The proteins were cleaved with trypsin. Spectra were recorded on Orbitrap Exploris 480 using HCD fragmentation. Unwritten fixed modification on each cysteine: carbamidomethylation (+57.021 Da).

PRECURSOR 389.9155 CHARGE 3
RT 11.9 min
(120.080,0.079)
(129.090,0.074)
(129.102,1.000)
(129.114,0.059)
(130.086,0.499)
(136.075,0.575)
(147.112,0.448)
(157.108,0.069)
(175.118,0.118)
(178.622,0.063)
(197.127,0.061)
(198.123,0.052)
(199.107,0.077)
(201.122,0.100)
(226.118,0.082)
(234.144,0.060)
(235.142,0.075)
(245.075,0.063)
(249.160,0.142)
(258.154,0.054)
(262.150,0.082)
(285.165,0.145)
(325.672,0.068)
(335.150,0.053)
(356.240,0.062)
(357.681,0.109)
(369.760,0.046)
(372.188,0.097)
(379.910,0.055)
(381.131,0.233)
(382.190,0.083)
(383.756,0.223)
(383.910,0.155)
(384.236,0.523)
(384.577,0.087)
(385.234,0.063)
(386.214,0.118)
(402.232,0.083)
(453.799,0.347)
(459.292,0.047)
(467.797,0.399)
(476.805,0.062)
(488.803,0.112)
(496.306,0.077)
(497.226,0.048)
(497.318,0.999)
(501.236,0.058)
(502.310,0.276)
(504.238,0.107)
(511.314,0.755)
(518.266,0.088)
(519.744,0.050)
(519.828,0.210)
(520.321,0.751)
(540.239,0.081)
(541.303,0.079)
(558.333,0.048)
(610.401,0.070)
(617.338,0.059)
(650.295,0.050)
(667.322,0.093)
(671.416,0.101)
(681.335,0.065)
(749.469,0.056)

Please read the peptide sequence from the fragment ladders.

Charge 3+ and m/z 389.9155 put the neutral mass of the precursor at 1166.725 Da.

y series, read from the C-terminus, beginning at water plus a proton (19.018):
y1 147.112: +128.094 = K
y2 234.144: +87.032 = S
y4 402.232: +168.088 = a mass that would fit A + P
y5 558.333: +156.101 = R
y6 671.416: +113.083 = L/I
What is left from the last y ion to MH+: 496.32 = a stretch that the mass alone does not identify

b series, read from the N-terminus, starting from a proton (1.007):
b2 285.165: +284.158 = a mass that would fit Q + R
b3 384.236: +99.071 = V
b4 497.318: +113.082 = L/I
b5 610.401: +113.083 = L/I

Result: (284.158 Da)VLLR(168.088 Da)SK, incomplete where a mass is shown. I and L are not distinguished.

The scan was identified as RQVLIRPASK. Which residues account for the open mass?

284.158 = RQ (calculated 284.160)
168.088 = PA (calculated 168.090)
The peptide's calculated mass is 1166.725 Da.

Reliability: confident
Annotation: {"y1-H2O": 129.102, "a1": 129.114, "y1-NH3": 130.086, "y1": 147.112, "y2": 234.144, "b4^2": 249.160, "b2": 285.165, "a3": 356.240, "b6^2": 383.756, "p-H2O^3": 383.910, "b3": 384.236, "y4": 402.232, "b8^2": 467.797, "b4": 497.318, "b9-H2O^2": 502.310, "b9^2": 511.314, "y5-NH3": 541.303, "y5": 558.333, "b5": 610.401, "y6": 671.416, "b6-NH3": 749.469}